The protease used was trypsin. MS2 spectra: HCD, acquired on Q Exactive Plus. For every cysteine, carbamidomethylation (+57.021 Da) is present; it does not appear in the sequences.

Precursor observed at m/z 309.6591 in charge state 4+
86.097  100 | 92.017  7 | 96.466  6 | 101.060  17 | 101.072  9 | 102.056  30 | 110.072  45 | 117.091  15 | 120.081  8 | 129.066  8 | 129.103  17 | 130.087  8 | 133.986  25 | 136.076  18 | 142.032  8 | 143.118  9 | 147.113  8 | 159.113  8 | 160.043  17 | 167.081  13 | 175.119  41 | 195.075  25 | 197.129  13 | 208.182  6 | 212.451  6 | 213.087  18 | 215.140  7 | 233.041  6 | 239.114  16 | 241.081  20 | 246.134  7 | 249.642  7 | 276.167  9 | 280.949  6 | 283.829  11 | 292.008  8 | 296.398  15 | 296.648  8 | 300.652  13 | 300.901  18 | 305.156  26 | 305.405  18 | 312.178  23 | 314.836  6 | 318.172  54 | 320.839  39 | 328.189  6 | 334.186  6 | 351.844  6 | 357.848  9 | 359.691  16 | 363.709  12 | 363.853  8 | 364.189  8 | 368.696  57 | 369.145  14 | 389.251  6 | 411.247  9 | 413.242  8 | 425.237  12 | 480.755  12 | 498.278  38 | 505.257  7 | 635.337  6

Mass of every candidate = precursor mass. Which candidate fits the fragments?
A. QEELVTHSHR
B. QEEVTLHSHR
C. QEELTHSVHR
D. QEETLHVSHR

C, namely QEELTHSVHR.

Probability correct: 0.99
Fragment ions:
imm. L/I: 86.10
a(1)+: 101.07
imm. E: 102.06
imm. H: 110.07
y(1)+: 175.12
LT-H2O internal: 197.13
y(5)+++: 212.45
LT internal: 215.14
TH internal: 239.11
b(2)-NH3+: 241.08
y(6)+++: 246.13
y(4)++: 249.64
y(7)+++: 283.83
parent-H2O++++: 305.16
parent-NH3++++: 305.41
y(2)+: 312.18
y(5)++: 318.17
y(6)-H2O++: 359.69
y(6)++: 368.70
b(3)-H2O+: 369.15
y(3)+: 411.25
y(7)++: 425.24
y(8)-H2O++: 480.76
y(4)+: 498.28
y(5)+: 635.34